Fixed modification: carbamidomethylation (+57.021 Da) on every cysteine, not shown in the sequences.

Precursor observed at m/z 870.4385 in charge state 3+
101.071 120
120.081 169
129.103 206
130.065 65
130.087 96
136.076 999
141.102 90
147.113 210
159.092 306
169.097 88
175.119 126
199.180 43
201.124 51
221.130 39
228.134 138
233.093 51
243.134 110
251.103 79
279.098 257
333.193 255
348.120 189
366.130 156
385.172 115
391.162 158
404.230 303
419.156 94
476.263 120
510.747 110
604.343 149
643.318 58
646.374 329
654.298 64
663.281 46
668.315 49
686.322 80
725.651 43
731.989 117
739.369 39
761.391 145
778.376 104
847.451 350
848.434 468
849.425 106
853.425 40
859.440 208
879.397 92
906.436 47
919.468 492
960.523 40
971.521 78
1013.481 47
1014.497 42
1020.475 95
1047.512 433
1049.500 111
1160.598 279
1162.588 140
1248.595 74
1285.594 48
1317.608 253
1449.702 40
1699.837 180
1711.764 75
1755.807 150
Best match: IENHQGVQNIDSIIEASN[+0.9840]GIMVAR
Match confidence: good, 95%
Modifications: deamidation on N18
Elemental formula: C109H181N33O39S
Monoisotopic mass: 2608.2915 Da
Cleavages seen: 12 of 23
Stretches of unproven order: I1-E2, N3-V7, I10-D11, I13-E15, G19-I20, M21-A23
Ion assignments:
- immonium Q, 101.071
- y1, 175.119
- b2, 243.134
- y4, 476.263
- b9(2+), 510.747
- y6, 646.374
- b12(2+), 668.315
- y7, 761.391
- b7, 778.376
- y8, 848.434
- b8, 906.436
- y9, 919.468
- b9, 1020.475
- b11, 1248.595
- b12-H2O, 1317.608

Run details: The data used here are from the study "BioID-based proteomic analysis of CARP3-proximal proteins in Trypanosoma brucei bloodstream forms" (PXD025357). Species sampled: Trypanosoma brucei. The proteins underwent trypsin digestion. The mass spectrometer was Q Exactive. Fragment peaks have been charge-reduced to 1+ wherever their charge could be determined.